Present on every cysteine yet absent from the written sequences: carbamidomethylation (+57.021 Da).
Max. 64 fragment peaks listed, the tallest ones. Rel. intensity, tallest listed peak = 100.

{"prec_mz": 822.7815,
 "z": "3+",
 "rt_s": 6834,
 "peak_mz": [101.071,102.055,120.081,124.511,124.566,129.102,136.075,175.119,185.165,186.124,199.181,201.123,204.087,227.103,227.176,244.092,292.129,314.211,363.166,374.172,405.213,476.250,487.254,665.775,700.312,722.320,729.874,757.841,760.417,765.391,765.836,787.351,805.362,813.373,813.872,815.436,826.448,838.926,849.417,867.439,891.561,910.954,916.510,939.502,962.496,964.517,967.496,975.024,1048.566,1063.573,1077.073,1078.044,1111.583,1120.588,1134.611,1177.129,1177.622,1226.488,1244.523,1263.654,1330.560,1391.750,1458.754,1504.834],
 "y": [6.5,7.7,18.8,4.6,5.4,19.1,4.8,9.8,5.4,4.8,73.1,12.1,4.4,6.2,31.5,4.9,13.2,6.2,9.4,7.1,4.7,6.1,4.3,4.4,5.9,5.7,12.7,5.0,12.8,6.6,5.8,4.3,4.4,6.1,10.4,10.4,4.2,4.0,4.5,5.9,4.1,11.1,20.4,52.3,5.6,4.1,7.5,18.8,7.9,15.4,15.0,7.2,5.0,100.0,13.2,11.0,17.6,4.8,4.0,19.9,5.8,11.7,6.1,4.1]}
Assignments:
* 175.119 = y1+ +R
* 760.417 = y6+
* 916.510 = y8+ +GV
* 1063.573 = y9+ +F
* 1134.611 = y10+ +A
* 1263.654 = y11+ +E
* 1391.750 = y12+ +K
* 1504.834 = y13+ +L
* 826.448 = y14++ +F
* 939.502 = y16++ +PE
* 975.024 = y17++ +A
* 1048.566 = y18++ +F
* 1077.073 = y19++ +G
* 1120.588 = y20++ +S
* 1177.129 = y21++ +L
* 227.176 = b2+ +IL
* 314.211 = b3+ +S
* 815.436 = b8+
* 962.496 = b9+ +F
* 1111.583 = y20-H2O++
* 967.496 = b18-H2O++
* 199.181 = a2+
* 201.123 = LS internal
* 227.103 = PE internal
* 292.129 = SGF internal
* 363.166 = SGFA internal
* 374.172 = PEF internal
* 405.213 = LSGF internal
* 476.250 = KEAF internal
* 487.254 = PEFL internal
* 101.071 = imm Q
* 102.055 = imm E
* 120.081 = imm F
* 1177.622 = y21++ M+1
First choice: ILSGFAPEFLKEAFGVNMQIVR, very high, 99%
PTMs: none
Elemental formula: C115H180N28O30S
Theoretical neutral mass: 2465.3141 Da
Precursor error: +3.5 ppm
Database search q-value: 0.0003

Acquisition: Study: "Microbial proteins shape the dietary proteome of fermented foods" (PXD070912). The sample: material: tempeh; extract: SDS lysate, S-Trap tryptic peptides. Peptides were produced with trypsin as the protease. Instrument used: Orbitrap Exploris 480. Fragmentation used: HCD.